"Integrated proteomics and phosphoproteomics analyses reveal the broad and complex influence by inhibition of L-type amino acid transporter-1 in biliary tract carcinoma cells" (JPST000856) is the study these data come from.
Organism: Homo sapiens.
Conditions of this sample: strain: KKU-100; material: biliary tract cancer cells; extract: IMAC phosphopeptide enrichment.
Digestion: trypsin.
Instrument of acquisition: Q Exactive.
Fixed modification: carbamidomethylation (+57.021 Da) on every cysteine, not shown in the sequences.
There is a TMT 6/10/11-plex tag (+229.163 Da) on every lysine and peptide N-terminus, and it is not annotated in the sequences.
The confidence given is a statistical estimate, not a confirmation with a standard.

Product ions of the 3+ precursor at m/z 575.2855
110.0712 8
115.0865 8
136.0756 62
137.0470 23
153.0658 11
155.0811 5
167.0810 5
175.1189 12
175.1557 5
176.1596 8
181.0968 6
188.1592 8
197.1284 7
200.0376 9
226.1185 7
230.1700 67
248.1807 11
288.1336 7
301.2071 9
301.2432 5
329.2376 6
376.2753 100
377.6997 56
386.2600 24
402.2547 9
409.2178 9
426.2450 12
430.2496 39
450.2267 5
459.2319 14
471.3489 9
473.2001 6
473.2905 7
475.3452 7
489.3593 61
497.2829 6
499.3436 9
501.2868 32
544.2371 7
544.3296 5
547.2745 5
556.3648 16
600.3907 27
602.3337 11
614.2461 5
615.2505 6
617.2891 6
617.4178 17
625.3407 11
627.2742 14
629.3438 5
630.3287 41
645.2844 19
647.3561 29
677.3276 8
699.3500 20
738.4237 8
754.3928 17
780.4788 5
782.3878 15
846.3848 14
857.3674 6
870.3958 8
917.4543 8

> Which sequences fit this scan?
AEAES[+79.9663]M[+15.9949]YQIK
Probability: 0.98

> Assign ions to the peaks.
Imm-Y: 136.08
whole tag: 230.17
b1: 301.21
y1: 376.28
a2: 402.25
b2: 430.25
y2-H2O: 471.35
a3: 473.29
y2: 489.36
b3: 501.29
y3-NH3: 600.39
a4: 602.33
y3: 617.42
b4: 630.33
b5-H3PO4: 699.35
y4: 780.48
b6-H3PO4: 846.38

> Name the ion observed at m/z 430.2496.
The peak at m/z 430.2496 is b2: the first 2 residues (AE), charge 1+.

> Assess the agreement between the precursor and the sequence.
The expected m/z is 575.2841, making the error +2.4 ppm.